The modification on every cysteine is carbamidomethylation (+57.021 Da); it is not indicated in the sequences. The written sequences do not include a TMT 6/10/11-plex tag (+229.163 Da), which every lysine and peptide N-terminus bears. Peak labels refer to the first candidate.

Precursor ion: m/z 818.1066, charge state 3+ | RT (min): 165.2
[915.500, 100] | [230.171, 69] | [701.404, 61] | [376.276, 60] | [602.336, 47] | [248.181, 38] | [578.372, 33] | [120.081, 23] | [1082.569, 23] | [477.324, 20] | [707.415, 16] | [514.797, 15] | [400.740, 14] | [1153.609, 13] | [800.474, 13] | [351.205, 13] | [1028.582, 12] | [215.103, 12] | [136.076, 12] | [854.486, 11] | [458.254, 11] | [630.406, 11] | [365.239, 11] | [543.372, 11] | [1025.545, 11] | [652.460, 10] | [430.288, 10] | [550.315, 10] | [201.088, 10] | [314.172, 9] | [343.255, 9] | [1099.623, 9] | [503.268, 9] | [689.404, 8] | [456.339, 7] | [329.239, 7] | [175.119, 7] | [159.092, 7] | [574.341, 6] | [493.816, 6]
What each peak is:
376.276: y1 +K
477.324: y2 +T
578.372: y3 +T
707.415: y4 +E
854.486: y5 +F
1025.545: y7 +GN
1082.569: y8 +G
1153.609: y9 +A
503.268: b3 +EGS
602.336: b4 +V
701.404: b5 +V
800.474: b6 +V
915.500: b7 +D
1028.582: b8 +L
1099.623: b9 +A
689.404: y4-H2O
574.341: a4
201.088: int. AE
215.103: int. VD
314.172: int. VVD
120.081: immonium F
230.171: tag ion
Peptide candidates:
#1 EGSVVVDLAAEAGGNFETTK 99%
Modifications: only the fixed ones; Elemental formula: C101[13C]8H176N24[15N]2O37; Monoisotopic mass: 2451.2899 Da; Precursor error: +3.3 ppm; Share of listed intensity explained: 73%; Bond coverage: 15 of 19; Protein's organism: Homo sapiens; Observed mass: 2451.298 Da; Stretches of unproven order: E1-S3, A10-E11, G14-N15

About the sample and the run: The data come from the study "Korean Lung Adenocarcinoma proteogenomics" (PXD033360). Sample: Homo sapiens. Sample conditions: material: lung tissue; clinical group: never-smoker lung adenocarcinoma without EGFR or ALK alteration; extract: tryptic peptides, high-pH reversed-phase fraction, global proteome; fraction: 1. Digestion was done with trypsin. Mass spectrometer Q Exactive, fragmentation HCD.